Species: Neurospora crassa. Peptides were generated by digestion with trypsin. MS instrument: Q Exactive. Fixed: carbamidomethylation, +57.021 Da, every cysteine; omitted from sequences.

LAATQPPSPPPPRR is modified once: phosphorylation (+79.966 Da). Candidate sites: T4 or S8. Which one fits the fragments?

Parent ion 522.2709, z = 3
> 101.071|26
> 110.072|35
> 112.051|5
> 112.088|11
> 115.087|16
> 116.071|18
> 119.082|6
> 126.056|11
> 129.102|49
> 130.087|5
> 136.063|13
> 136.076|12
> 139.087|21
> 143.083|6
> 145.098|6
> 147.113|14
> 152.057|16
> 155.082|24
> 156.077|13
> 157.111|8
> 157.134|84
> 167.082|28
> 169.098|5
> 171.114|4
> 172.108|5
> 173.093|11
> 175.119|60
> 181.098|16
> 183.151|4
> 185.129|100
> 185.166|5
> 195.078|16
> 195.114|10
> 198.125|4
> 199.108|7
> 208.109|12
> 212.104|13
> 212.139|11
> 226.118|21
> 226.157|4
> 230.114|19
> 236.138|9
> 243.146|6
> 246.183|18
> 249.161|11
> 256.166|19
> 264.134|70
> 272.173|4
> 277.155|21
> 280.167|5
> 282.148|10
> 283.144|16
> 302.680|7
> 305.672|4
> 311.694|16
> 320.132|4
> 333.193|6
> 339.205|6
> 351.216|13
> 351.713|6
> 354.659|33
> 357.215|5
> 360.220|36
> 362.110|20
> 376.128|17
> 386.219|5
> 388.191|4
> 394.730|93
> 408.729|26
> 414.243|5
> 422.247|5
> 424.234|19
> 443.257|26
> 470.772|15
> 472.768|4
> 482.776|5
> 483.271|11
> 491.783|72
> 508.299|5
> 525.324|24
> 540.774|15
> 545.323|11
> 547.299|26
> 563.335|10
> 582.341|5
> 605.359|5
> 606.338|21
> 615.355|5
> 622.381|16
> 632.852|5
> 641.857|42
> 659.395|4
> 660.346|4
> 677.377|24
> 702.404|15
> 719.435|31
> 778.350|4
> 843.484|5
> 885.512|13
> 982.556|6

The modification resides on S8; written in full, LAATQPPS[Phospho]PPPPRR. There is a fit between b(4) at 357.215 and y(9)++ at 540.774 and S8, and none between b(4) at 357.215 and y(9)++ at 540.774 and T4.

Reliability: high
Ions assigned:
| m/z | ion |
|---|---|
| 101.071 | Imm-Q |
| 112.088 | Imm-R-NH3 |
| 115.087 | AA-CO internal |
| 143.083 | AA internal |
| 145.098 | AT-CO internal |
| 155.082 | AT-H2O internal |
| 157.134 | a(2) |
| 173.093 | AT internal |
| 175.119 | y(1) |
| 185.129 | b(2) |
| 195.114 | PP internal |
| 198.125 | QP-CO internal |
| 212.104 | TQ-H2O internal |
| 226.118 | QP internal |
| 230.114 | TQ internal |
| 256.166 | b(3) |
| 311.694 | y(5)++ |
| 339.205 | b(4)-H2O |
| 351.216 | PPR internal |
| 357.215 | b(4) |
| 360.220 | y(6)++ |
| 362.110 | PPS[Phospho] internal |
| 394.730 | y(7)-H3PO4++ |
| 443.257 | y(8)-H3PO4++ |
| 491.783 | y(9)-H3PO4++ |
| 508.299 | y(4)-NH3 |
| 525.324 | y(4) |
| 540.774 | y(9)++ |
| 545.323 | PPPPR internal |
| 605.359 | y(5)-NH3 |
| 606.338 | y(11)-H3PO4++ |
| 622.381 | y(5) |
| 641.857 | y(12)-H3PO4++ |
| 677.377 | y(13)-H3PO4++ |
| 702.404 | y(6)-NH3 |
| 719.435 | y(6) |
| 885.512 | y(8)-H3PO4 |
| 982.556 | y(9)-H3PO4 |